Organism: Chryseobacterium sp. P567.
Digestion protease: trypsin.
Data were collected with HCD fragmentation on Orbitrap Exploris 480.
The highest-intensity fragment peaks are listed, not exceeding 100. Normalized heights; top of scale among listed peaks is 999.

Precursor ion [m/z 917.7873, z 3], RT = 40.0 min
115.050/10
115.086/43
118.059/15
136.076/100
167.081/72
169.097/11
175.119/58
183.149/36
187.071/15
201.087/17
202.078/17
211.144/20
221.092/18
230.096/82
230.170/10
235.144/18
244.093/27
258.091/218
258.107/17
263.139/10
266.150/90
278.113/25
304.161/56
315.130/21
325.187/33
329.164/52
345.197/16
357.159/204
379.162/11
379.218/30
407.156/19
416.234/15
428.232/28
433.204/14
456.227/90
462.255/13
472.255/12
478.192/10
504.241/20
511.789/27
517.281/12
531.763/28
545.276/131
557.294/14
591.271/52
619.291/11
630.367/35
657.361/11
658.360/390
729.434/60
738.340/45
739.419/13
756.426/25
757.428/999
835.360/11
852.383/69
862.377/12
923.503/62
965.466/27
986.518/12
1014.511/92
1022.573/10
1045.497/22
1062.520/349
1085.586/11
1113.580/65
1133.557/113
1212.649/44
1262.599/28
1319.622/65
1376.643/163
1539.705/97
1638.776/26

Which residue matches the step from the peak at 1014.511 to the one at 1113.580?
Measured gap 99.069 versus residue mass 99.068: a match to valine (V).

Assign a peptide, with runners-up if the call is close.
[TMT6plex]-DAELVPC[Carbamidomethyl]VVYGGEAPLNFSAEER
Estimated probability: 0.99
Other contenders: none

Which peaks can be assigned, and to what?
175.119 (y1) | 304.161 (y2) | 433.204 (y3) | 504.241 (y4) | 591.271 (y5) | 738.340 (y6) | 852.383 (y7) | 965.466 (y8) | 1062.520 (y9) | 531.763 (y9++) | 1133.557 (y10) | 1262.599 (y11) | 1319.622 (y12) | 1376.643 (y13) | 1539.705 (y14) | 1638.776 (y15) | 345.197 (b1) | 416.234 (b2) | 545.276 (b3) | 658.360 (b4) | 757.428 (b5) | 1014.511 (b7) | 1113.580 (b8) | 1212.649 (b9) | 835.360 (y7-NH3) | 1045.497 (y9-NH3) | 739.419 (b5-H2O) | 517.281 (a3) | 630.367 (a4) | 729.434 (a5) | 986.518 (a7) | 1085.586 (a8) | 115.050 (internal GG) | 169.097 (internal AP) | 183.149 (internal PL-CO) | 187.071 (internal GE) | 201.087 (internal AE) | 211.144 (internal PL) | 221.092 (internal YG) | 230.096 (internal PC[Carbamidomethyl]-CO) | 235.144 (internal VY-CO) | 244.093 (internal GGE) | 258.091 (internal PC[Carbamidomethyl]) | 258.107 (internal GEA) | 263.139 (internal VY) | 278.113 (internal YGG) | 315.130 (internal GGEA) | 325.187 (internal PLN) | 357.159 (internal VPC[Carbamidomethyl]) | 407.156 (internal YGGE) | 456.227 (internal VPC[Carbamidomethyl]V) | 472.255 (internal PLNF) | 619.291 (internal PC[Carbamidomethyl]VVY) | 136.076 (Y immonium) | 230.170 (tag ion)

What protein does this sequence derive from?
Large ribosomal subunit protein bL25 (rplY, A0A1Z3W7D0, Chryseobacterium indologenes), residues 24 to 46.

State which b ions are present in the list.
b1, b2, b3, b4, b5, b7, b8 and b9.

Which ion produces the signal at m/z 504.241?
You are looking at y4 at m/z 504.241, which corresponds to the last 4 residues (AEER), charge 1+.